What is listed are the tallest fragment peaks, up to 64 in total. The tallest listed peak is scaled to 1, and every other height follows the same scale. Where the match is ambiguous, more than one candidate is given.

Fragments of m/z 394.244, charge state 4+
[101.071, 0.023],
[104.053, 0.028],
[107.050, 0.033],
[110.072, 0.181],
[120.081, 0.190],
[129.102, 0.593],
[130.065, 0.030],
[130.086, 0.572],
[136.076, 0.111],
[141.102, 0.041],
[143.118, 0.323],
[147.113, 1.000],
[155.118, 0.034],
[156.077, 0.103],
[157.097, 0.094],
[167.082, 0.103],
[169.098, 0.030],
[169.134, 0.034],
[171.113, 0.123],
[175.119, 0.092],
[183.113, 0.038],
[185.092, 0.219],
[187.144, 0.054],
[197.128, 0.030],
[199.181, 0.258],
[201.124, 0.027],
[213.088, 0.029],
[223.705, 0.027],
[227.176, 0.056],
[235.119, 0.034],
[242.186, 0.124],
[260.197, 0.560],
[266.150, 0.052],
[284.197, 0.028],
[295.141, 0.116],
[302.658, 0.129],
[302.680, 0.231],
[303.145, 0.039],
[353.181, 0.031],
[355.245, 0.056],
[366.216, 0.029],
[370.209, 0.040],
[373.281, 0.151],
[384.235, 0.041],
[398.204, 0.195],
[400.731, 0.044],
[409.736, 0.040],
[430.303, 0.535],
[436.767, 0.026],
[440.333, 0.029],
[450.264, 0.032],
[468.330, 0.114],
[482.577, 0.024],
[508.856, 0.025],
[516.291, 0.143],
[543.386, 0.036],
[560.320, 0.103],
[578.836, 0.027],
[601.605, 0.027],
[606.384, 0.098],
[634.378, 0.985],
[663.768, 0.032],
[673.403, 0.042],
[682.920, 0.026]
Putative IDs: {"GGLRLHPSVNIGIIK": 0.50, "GGLRLHPSVNLGIIK": 0.50}
These differ only by I and L, which have the same mass.
Neutral mass: 1572.947 Da
Matched peaks, assuming the first:
mz,ion
147.113,y1
634.378,b6
129.102,y1-H2O
130.086,y1-NH3
260.197,y2
430.303,y4
143.118,int GL-CO
199.181,int II-CO
185.092,int PS
398.204,int PSVN
110.072,immonium H
373.281,y3
516.291,b10^2+
242.186,y2-H2O
171.113,int GL
167.082,int PS-H2O
606.384,a6
157.097,int PS-CO
227.176,int II
187.144,y3^2+
400.731,b8-H2O^2+
384.235,b4
409.736,b8^2+
543.386,y5
235.119,int HP
450.264,b9-H2O^2+
366.216,b7^2+
284.197,int IGI

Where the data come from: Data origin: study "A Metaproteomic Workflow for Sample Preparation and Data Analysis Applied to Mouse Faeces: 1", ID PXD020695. Experimental condition: organism: mouse gut metagenome; material: faeces. The proteins were cleaved with trypsin. These are HCD spectra acquired on Q Exactive HF.